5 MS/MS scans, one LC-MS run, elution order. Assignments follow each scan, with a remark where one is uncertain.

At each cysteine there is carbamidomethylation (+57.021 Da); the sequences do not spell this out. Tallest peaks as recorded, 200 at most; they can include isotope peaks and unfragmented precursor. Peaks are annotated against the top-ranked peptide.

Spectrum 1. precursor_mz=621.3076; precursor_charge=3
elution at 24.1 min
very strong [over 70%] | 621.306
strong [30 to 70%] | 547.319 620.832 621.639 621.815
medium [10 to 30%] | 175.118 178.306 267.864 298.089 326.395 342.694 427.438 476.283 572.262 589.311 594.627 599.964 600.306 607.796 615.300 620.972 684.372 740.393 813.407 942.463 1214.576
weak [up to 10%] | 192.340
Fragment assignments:
m/z 175.118: y1+ +R
m/z 476.283: y4+ +TLS
m/z 547.319: y5+ +A
m/z 684.372: y6+ +H
m/z 342.694: y6++
m/z 813.407: y7+ +E
m/z 942.463: y8+ +E
m/z 1214.576: y11+ +SNA
m/z 607.796: y11++
m/z 615.300: p-H2O+++
m/z 621.306: p+++
m/z 621.639: p+++ M+1
Sequence: KSTAM[Oxidation]LSNAEEHATLSR
Estimated probability: 90%
Stretches of unproven order: K1-L6, S7-A9, T14-S16

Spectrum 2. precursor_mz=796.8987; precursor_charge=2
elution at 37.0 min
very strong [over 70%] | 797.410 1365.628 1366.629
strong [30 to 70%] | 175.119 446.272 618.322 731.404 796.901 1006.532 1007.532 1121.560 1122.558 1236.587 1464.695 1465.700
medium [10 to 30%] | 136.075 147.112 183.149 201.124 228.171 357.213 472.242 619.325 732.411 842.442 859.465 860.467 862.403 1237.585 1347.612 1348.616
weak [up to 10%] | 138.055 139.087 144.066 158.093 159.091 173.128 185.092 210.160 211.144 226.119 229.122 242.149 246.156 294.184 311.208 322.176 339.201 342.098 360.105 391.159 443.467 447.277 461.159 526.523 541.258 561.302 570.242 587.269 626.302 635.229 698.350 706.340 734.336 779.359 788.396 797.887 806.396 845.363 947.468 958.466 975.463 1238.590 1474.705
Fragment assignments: no ion series assigned
Sequence: unassigned

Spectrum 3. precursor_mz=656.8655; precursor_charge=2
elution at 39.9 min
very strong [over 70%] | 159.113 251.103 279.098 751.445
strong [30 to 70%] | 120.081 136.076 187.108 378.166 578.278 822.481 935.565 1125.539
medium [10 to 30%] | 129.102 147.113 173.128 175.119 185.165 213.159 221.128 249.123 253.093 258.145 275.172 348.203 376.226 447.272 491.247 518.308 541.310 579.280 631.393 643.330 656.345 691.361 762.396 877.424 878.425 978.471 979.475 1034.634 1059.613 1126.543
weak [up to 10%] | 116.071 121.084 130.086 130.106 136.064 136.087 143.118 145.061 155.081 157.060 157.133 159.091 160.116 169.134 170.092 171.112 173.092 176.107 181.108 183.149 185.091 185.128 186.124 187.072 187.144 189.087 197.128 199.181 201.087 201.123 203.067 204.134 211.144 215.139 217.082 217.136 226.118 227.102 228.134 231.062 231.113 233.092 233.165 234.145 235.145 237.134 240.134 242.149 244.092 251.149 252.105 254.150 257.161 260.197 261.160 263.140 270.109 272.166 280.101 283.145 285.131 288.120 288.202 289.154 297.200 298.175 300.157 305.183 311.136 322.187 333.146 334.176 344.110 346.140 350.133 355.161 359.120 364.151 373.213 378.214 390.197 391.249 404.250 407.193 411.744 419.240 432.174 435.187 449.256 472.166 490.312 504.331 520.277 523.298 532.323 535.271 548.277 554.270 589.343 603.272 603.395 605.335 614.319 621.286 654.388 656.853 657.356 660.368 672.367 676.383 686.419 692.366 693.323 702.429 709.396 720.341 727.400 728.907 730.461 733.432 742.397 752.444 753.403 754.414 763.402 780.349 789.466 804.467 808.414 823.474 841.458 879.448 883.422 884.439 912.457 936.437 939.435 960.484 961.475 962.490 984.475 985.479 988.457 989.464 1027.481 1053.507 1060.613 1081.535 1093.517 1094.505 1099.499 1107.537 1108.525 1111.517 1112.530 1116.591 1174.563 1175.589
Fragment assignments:
m/z 147.113: y1+ +K
m/z 234.145: y2+ +S
m/z 305.183: y3+ +A
m/z 404.250: y4+ +V
m/z 541.310: y5+ +H
m/z 654.388: y6+ +L
m/z 751.445: y7+ +P
m/z 376.226: y7++
m/z 822.481: y8+ +A
m/z 411.744: y8++
m/z 935.565: y9+ +I
m/z 1034.634: y10+ +V
m/z 279.098: b2+ +N[Deamidated]Y
m/z 378.166: b3+ +V
m/z 491.247: b4+ +I
m/z 129.102: y1-H2O+
m/z 130.086: y1-NH3+
m/z 523.298: y5-H2O+
m/z 733.432: y7-H2O+
m/z 804.467: y8-H2O+
m/z 251.103: a2+
m/z 240.134: int VAS-H2O
m/z 258.145: int VAS
m/z 348.203: int PLH
m/z 419.240: int APLH
m/z 447.272: int PLHV
m/z 518.308: int PLHVA
m/z 605.335: int PLHVAS
m/z 136.076: Y immonium
m/z 130.106: y1-H2O+ M+1
m/z 252.105: a2+ M+1
m/z 280.101: b2+ M+1
m/z 752.444: y7+ M+1
Sequence: N[Deamidated]YVIAPLHVASK
Estimated probability: 98%
Stretches of unproven order: N1-Y2

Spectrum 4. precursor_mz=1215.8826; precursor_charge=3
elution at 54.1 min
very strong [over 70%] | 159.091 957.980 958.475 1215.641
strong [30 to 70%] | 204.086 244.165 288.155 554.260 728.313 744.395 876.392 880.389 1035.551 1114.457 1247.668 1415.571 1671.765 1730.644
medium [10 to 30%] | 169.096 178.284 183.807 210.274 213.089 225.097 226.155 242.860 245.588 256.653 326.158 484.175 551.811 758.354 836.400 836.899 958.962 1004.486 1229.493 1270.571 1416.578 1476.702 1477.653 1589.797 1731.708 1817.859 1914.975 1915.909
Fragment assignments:
m/z 244.165: y2+ +PK
m/z 744.395: y6+
m/z 1035.551: y8+ +YK
m/z 1476.702: y12+
m/z 1589.797: y13+ +I
m/z 1817.859: y15+ +PM
m/z 1914.975: y16+ +P
m/z 957.980: y16++
m/z 226.155: b2+ +KP
m/z 1114.457: b9+
m/z 1229.493: b10+ +D
m/z 1415.571: b12+ +GE
m/z 1730.644: b14+ +WE
m/z 554.260: int PPMID
m/z 159.091: W immonium
m/z 958.475: y16++ M+1
m/z 1416.578: b12+ M+1
Sequence: KPDDWDDEIDGEWEPPMIDNPDYKGEWKPK selected as M+1
Estimated probability: 90%
Stretches of unproven order: K1-P2, D3-I9, G11-E12, W13-E14, P16-M17, D19-D22, Y23-K24, G25-K28, P29-K30

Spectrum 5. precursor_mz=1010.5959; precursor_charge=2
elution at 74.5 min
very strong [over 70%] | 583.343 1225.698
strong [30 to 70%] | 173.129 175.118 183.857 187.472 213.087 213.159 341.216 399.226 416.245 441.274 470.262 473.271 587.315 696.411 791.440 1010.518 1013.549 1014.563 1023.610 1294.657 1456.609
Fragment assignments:
m/z 416.245: y4+
m/z 473.271: y5+ +G
m/z 587.315: y6+ +N
m/z 1013.549: y10+
m/z 1225.698: y12+ +LV
m/z 441.274: b4+
m/z 583.343: b6+ +AA
m/z 399.226: y4-NH3+
m/z 213.159: int VL
m/z 341.216: int LVQ
Sequence: LDVLAALVLVQNALNGPATK
Estimated probability: 90%
Stretches of unproven order: L1-L4, L7-V8, L9-V10, Q11-L14, P17-K20

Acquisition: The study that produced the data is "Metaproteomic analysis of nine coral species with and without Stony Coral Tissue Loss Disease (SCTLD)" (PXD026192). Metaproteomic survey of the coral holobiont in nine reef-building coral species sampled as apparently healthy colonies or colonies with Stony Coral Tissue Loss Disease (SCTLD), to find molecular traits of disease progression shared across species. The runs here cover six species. Recorded for this sample: organism: Dichocoenia stokesii; material: coral nubbin (tissue with skeleton). Proteins were cut into peptides with trypsin. Instrument of acquisition: Orbitrap Fusion Lumos.